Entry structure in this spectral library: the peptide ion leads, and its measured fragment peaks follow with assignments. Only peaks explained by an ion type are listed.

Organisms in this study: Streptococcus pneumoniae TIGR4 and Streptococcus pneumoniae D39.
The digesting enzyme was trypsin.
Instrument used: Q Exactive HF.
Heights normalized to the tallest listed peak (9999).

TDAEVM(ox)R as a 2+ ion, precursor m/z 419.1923
74.061 <7294> <a1>
175.119 <3418> <y1>
189.087 <6777> <a2>
217.081 <9999> <b2>
258.156 <1072> <y2-CH4SO>
270.111 <966> <b3-H2O>
288.119 <1289> <b3>
316.114 <726> <internal DAE>
322.154 <1261> <y2>
357.223 <5195> <y3-CH4SO>
421.221 <2358> <y3>
550.258 <654> <y4>
557.305 <6352> <y5-CH4SO>
621.298 <1467> <y5>
Match probability: 0.99

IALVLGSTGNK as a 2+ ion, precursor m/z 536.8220
84.081 <910> <immonium K-NH3>
86.097 <9999> <immonium L/I>
129.102 <1891> <y1-H2O>
157.133 <3872> <a2>
213.159 <1083> <internal LV>
261.156 <1070> <y2>
284.200 <1557> <internal ALV>
298.214 <3440> <b3>
318.179 <1230> <y3>
369.284 <651> <a4>
397.277 <893> <b4>
419.222 <966> <y4>
506.259 <901> <y5>
563.278 <5053> <y6>
676.350 <5185> <y7>
775.438 <1351> <y8>
888.502 <793> <y9>
Match probability: 0.99

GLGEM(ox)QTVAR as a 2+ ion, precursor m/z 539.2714
86.097 <4780> <immonium L/I>
102.055 <3532> <immonium E>
143.117 <9999> <a2>
171.113 <4443> <b2>
175.119 <3672> <y1>
246.153 <2536> <y2>
329.185 <1824> <internal QTV>
345.230 <2446> <y3>
446.273 <4633> <y4>
557.294 <2243> <y5-NH3>
574.321 <3684> <y5>
843.433 <2074> <y8-CH4SO>
Match probability: 0.99